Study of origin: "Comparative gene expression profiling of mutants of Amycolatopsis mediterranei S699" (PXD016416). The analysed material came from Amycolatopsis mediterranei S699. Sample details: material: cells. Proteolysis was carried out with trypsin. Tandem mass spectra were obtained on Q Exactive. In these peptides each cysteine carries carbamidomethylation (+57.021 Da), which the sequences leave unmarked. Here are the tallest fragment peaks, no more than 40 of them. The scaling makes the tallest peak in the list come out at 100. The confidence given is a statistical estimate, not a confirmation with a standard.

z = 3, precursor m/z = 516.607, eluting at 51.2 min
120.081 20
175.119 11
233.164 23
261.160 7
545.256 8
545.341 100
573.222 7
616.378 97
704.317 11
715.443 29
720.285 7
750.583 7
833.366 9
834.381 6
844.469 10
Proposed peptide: FIEGDAAEVAGSLLR
Estimated confidence: good, 90%
Modified residues: none
Formula: C68H110N18O23
Backbone bonds with an ion: 6 of 14
From protein: UDP-glucose 4-epimerase (RAM_12280, A0A9R0U7S7)
Position in protein: 54-68
Precursor neutral mass: 1546.799 Da
Order not fixed by the main ion series: F1-I2, E3-A7, G11-L14
Labelled peaks: 120.081 imm F | 175.119 y1 | 233.164 a2 | 261.160 b2 | 545.341 y5 | 616.378 y6 | 704.317 b7 | 715.443 y7 | 833.366 b8